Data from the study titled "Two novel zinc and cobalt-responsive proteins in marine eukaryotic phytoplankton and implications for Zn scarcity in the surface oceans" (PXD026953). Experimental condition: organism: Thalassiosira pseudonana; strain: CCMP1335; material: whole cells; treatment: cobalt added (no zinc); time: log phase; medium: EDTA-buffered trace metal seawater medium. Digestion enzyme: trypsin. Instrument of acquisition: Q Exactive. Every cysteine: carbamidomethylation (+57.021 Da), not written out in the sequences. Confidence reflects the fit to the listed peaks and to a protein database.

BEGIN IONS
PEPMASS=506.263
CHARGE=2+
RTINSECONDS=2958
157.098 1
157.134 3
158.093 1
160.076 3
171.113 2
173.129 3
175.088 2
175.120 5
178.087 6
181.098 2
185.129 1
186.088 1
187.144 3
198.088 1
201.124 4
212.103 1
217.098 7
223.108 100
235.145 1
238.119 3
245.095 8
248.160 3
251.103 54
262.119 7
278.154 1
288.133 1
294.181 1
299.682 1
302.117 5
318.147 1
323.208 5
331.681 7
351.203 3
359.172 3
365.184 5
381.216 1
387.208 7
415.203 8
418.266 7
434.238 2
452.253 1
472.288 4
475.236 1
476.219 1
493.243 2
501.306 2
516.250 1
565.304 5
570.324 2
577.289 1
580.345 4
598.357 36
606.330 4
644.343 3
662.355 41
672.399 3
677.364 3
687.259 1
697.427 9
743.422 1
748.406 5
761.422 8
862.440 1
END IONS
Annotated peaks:
171.11,internal GL
201.12,y4-NH3²⁺
223.11,a2
245.10,internal PM(+15.99)
248.16,y2
251.10,b2
299.68,y6-CH4SO²⁺
302.12,internal PM(+15.99)G
318.15,internal M(+15.99)GL
331.68,y6²⁺
381.22,y7²⁺
415.20,internal PM(+15.99)GL
418.27,y4
501.31,y5-CH4SO
516.25,internal PM(+15.99)GLT
565.30,y5
598.36,y6-CH4SO
644.34,y6-H2O
662.36,y6
697.43,y7-CH4SO
761.42,y7
Interpretation: SYVPM(+15.99)GLTK 0.99
Formula: C45H74N10O14S
Calculated monoisotopic mass: 1010.5107 Da
Share of listed intensity explained: 73%
Backbone bonds with an ion: 5 of 8
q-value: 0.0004
Protein match: Uncharacterized protein (THAPSDRAFT_22117, B8C148)
Observed mass: 1010.511 Da